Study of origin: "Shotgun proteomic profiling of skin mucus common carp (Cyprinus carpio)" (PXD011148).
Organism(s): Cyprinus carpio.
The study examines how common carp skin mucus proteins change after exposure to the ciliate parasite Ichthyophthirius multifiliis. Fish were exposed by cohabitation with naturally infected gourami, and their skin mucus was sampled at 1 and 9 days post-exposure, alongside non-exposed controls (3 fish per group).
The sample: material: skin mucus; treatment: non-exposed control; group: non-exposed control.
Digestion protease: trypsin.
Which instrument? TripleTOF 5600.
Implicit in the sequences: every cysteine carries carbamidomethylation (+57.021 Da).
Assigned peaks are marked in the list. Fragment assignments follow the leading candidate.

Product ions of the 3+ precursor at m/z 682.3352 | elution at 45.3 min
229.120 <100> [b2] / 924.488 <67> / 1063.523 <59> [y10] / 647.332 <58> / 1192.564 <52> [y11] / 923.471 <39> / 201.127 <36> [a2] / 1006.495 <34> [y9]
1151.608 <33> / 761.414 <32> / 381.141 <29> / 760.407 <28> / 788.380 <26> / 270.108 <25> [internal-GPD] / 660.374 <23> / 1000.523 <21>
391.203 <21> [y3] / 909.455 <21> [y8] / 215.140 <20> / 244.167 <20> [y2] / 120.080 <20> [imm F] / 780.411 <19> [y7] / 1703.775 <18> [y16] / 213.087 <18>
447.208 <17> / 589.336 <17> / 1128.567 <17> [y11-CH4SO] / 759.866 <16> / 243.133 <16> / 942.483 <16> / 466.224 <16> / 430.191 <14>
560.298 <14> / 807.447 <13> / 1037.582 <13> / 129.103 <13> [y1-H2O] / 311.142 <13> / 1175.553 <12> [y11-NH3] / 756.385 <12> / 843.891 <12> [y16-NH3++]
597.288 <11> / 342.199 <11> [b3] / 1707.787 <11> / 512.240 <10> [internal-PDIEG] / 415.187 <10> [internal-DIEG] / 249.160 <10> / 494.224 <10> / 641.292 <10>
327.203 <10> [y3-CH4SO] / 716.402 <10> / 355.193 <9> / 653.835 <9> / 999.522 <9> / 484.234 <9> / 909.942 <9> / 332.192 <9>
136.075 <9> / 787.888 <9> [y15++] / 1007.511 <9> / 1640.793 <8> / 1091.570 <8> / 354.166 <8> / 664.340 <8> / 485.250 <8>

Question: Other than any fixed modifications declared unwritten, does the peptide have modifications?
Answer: Yes, specifically oxidation on M17.

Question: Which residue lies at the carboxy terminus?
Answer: Lysine, K.

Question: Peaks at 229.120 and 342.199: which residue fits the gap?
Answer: Difference 113.079, in line with leucine or isoleucine (L/I) (residue mass 113.084).

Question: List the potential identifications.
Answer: VEIEGPDIEGPEGGFKM(ox)PK
Posterior probability: 0.99
Not ruled out: none close

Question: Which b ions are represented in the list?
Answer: b2 and b3.

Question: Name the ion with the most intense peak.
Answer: The ion observed at m/z 229.120 is b2. It represents the first 2 residues (VE), charge 1+.